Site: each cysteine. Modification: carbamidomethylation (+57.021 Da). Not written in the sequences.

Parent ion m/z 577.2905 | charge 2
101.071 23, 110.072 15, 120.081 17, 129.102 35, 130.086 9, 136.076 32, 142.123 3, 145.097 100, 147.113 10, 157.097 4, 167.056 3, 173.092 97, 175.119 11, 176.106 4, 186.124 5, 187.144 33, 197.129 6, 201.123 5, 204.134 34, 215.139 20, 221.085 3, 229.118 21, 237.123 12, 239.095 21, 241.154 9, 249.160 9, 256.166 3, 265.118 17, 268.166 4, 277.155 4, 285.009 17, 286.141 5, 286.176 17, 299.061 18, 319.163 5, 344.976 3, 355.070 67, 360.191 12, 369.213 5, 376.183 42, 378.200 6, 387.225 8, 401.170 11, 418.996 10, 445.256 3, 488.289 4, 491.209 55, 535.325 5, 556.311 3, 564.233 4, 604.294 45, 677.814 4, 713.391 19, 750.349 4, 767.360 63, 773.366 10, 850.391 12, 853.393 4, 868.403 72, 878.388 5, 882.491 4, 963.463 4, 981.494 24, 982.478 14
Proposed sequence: TALTYIDGDGK [secure, 99%]
Chemical formula: C50H80N12O19
Theoretical neutral mass: 1152.5663 Da
Observed mass: 1152.566 Da
Annotation:
129.10: y1-H2O
130.09: y1-NH3
136.08: imm(Y)
145.10: a2
147.11: y1
173.09: b2
186.12: y2-H2O
187.14: int LT-CO
197.13: int LT-H2O
201.12: int ID-CO
204.13: y2
215.14: int LT
229.12: int ID
237.12: int TY-CO
249.16: int YI-CO
265.12: int TY
268.17: b3-H2O
277.16: int YI
286.14: int IDG
286.18: b3
319.16: y3
360.19: int LTY-H2O
369.21: b4-H2O
376.18: y4
378.20: int LTY
387.23: b4
401.17: int IDGD
491.21: y5
604.29: y6
767.36: y7
850.39: y8-H2O
868.40: y8
981.49: y9

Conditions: The digestion used trypsin. The instrument was Q Exactive.